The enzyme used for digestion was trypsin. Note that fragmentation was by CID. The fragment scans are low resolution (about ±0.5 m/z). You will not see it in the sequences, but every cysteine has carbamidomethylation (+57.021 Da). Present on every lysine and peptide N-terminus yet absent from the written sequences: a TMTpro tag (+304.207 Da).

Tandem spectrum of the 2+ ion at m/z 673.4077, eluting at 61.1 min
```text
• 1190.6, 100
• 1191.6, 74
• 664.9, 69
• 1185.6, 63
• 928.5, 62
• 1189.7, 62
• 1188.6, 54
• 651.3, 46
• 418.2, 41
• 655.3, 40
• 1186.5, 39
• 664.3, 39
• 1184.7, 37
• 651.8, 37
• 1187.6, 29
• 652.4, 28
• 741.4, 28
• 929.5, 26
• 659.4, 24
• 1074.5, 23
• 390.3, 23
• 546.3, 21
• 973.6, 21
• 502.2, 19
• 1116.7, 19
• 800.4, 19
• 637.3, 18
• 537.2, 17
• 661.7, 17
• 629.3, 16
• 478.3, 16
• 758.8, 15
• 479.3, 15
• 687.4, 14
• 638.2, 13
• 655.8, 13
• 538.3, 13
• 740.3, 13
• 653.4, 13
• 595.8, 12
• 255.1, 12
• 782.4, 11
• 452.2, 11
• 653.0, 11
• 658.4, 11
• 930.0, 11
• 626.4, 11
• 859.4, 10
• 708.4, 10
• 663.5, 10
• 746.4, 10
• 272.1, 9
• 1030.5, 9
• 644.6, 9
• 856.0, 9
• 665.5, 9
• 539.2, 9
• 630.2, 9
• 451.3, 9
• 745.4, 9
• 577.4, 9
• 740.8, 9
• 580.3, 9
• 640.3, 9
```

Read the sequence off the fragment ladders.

Precursor (2+) at m/z 673.4077: neutral mass 1344.801 Da.

y ions in order from the C-terminus, measured from water plus a proton (19.018):
y2 272.1: +253.1 = tentatively P + R, order unknown
y(n) 687.4: +415.3 = a gap that this step does not resolve
y(n) 800.4: +113.0 = L/I
y(n) 928.5: +128.1 = Q
What remains between the final y ion and the whole peptide (MH+)? 417.3 = L/I with the terminal +304.21

For the b series, read from the N-terminus and start from a proton (1.007):
b1 418.2: +417.2 = L/I with the terminal +304.21
b2 546.3: +128.1 = Q
b3 659.4: +113.1 = L/I
b4 746.4: +87.0 = S
b5 859.4: +113.0 = L/I
b6 973.6: +114.2 = N
b7 1074.5: +100.9 = T
Whole peptide (MH+, less water) minus the last b ion: 253.3 = tentatively P + R, order unknown

Sequence with mass gaps: LQLSLNT[gap 253.1]. Any L could be I.

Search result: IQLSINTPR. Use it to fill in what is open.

PR accounts for the 253.1 gap (calc. 253.154).
Total: 1344.805 Da calculated, 1344.801 Da from the precursor.

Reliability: 99%
Peak labels: 272.1 y2, 687.4 y6, 800.4 y7, 928.5 y8, 418.2 b1, 546.3 b2, 659.4 b3, 746.4 b4, 859.4 b5, 973.6 b6, 1074.5 b7, 782.4 y7-H2O, 390.3 a1, 664.3 p-H2O²⁺, 929.5 y8 M+1